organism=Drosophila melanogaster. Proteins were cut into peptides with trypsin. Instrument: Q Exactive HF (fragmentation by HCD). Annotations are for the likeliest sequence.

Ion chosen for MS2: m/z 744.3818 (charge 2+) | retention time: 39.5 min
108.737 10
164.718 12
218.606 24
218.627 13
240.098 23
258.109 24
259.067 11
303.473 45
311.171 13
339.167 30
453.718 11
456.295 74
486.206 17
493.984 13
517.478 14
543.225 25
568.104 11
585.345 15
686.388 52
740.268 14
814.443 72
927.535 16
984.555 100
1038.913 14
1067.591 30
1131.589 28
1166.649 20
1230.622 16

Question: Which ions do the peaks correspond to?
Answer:
240.10	b2-H2O
258.11	b2
339.17	b3-H2O
456.30	y4
486.21	b4-H2O
543.23	b5-H2O
585.35	y5
686.39	y6
814.44	y7
927.54	y8
984.56	y9
1067.59	y10-CH4SO
1131.59	y10

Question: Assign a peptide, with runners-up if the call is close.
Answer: EQVM[Oxidation]GLQTEPLAR
Estimated confidence: 0.99
Other contenders: none

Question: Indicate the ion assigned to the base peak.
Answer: The ion y9 gives the peak at m/z 984.555; it corresponds to the last 9 residues (GLQTEPLAR), charge 1+.

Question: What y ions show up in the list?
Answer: y4, y5, y6, y7, y8, y9 and y10.